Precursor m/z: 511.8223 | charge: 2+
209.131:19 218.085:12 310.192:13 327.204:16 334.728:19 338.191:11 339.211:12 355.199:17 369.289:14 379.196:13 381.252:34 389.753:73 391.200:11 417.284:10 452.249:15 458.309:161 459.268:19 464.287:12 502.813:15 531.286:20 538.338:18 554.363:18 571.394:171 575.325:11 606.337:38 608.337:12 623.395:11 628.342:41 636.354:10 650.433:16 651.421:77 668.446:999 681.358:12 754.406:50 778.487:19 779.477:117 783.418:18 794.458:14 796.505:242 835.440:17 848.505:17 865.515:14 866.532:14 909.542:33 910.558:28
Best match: [+26.0157]-LSQPKAKPK
Confidence: 85%
Alternatives: none of these (confidence 15%)
PTMs: an acetaldehyde adduct on the N-terminus | Calculated monoisotopic mass: 1021.6284 Da | Mass error: +1.6 ppm | Explained intensity: 69% | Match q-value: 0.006 | Protein match: Gem-associated protein 5 (GEMIN5, Q8TEQ6) | Residues: 734-742 | Precursor neutral mass: 1021.630 Da
Annotation: b2-18 = 209.131, a3 = 327.204, y6^2+ = 334.728, b3 = 355.199, b4 = 452.249, precursor-18^2+ = 502.813, y5-17 = 554.363, y5 = 571.394, y6-17 = 651.421, y6 = 668.446, b7 = 779.477, y7 = 796.505, y8-18 = 865.515

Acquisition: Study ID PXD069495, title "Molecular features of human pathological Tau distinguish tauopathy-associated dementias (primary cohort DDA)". Organism(s): Homo sapiens. Conditions of this sample: material: cerebral cortex; clinical group: chronic traumatic encephalopathy; extract: sarkosyl-insoluble fraction. Enzymatic digestion was performed using trypsin. Run on timsTOF Pro.